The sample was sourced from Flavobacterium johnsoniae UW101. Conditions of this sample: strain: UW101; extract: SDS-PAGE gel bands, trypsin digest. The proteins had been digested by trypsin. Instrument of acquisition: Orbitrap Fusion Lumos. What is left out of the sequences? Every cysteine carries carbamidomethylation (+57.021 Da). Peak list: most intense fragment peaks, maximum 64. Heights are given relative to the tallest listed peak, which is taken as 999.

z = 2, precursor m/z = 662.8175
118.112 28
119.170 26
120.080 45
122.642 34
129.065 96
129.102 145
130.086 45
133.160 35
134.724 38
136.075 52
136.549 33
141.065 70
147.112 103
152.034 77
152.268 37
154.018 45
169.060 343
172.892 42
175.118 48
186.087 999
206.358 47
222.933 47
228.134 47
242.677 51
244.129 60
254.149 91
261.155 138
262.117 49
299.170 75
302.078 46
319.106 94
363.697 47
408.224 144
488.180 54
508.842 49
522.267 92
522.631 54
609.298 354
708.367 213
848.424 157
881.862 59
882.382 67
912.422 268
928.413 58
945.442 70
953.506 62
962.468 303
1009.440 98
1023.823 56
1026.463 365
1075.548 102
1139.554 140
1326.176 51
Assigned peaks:
147.112 y1+ +K
261.155 y2+ +N
408.224 y3+ +F
522.267 y4+ +N
609.298 y5+ +S
708.367 y6+ +V
912.422 y8+ +GM[+15.9949]
1026.463 y9+ +N
1139.554 y10+ +I
186.087 b2+ +GQ
299.170 b3+ +I
129.102 y1-H2O+
130.086 y1-NH3+
244.129 y2-NH3+
848.424 y8-CH4SO+
962.468 y9-CH4SO+
1009.440 y9-NH3+
1075.548 y10-CH4SO+
169.060 b2-NH3+
228.134 internal IN
262.117 internal NF
319.106 internal NGM[+15.9949]
120.080 immonium F
Candidates, best first:
#1 GQINGM[+15.9949]VSNFNK 99%
Mods: oxidation on M6
Precursor error: -2.8 ppm
Explained intensity: 74%
Cleavages seen: 9 of 11
Source protein: Mammalian cell entry related domain protein (Fjoh_4584, A5FB31)
Neutral mass: 1323.620 Da
Order not shown by the fragments: G1-Q2, G5-M6